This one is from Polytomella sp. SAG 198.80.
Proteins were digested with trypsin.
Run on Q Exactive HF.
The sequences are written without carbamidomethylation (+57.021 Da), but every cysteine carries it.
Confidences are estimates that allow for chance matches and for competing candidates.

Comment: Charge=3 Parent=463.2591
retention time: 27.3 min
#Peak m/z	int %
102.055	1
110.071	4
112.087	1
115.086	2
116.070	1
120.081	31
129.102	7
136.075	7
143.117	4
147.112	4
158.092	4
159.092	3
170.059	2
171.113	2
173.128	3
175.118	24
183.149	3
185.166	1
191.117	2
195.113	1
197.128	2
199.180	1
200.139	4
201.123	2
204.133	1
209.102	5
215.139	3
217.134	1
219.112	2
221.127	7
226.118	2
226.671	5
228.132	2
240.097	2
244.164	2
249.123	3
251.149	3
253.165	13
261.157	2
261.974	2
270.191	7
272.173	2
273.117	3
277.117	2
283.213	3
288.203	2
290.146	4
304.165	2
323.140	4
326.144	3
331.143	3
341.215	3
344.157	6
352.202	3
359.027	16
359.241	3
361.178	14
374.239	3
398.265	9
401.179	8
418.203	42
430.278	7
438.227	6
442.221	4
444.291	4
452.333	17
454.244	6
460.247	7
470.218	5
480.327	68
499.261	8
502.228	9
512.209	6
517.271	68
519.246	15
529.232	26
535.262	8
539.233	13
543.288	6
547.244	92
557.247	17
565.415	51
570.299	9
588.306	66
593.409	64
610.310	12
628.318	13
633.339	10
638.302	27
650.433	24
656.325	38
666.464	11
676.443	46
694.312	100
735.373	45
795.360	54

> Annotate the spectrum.
102.055: immonium E | 112.087: immonium R-NH3 | 120.081: immonium F | 158.092: y1-NH3 | 175.118: y1 | 197.128: int(LT-H2O) | 215.139: int(LT) | 221.127: int(TF-CO) | 249.123: int(TF) | 253.165: b2-NH3 | 270.191: b2 | 273.117: y2-NH3 | 277.117: int(FE) | 288.203: b5-H2O++ | 290.146: y2 | 401.179: y3-NH3 | 418.203: y3 | 452.333: a4 | 480.327: b4 | 529.232: y4-H2O | 547.244: y4 | 565.415: a5 | 593.409: b5 | 676.443: b6-H2O | 694.312: y5 | 795.360: y6

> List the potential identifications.
IRPLLTFEQDR, 0.99